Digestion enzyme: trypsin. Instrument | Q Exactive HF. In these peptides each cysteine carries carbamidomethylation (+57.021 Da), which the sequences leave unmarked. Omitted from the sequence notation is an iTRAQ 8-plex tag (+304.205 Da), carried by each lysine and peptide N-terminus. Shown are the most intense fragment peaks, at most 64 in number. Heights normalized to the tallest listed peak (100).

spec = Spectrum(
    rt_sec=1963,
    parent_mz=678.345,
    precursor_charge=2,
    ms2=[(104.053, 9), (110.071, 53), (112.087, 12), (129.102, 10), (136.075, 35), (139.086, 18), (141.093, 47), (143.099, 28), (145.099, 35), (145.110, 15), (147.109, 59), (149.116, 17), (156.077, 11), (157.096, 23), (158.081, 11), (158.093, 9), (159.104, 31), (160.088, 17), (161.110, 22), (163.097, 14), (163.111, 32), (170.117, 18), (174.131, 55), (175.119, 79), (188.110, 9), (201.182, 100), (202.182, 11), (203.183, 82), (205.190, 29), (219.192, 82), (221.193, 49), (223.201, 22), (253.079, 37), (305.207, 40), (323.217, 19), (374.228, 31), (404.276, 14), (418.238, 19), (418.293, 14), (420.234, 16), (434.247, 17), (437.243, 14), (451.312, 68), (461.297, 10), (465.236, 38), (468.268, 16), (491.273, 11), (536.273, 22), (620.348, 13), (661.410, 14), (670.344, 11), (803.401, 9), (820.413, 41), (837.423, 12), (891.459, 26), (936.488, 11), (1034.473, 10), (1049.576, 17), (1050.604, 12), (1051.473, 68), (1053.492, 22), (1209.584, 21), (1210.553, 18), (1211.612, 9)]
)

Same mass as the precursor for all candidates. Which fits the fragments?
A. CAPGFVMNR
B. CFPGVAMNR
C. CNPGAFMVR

Pick A, CAPGFVMNR.

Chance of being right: 99%
Ion assignments: 104.05 -> imm(M), 112.09 -> imm(R-NH3), 158.09 -> y1-NH3, 175.12 -> y1, 437.24 -> a1, 465.24 -> b1, 536.27 -> b2, 820.41 -> y7, 837.42 -> b5, 891.46 -> y8, 936.49 -> b6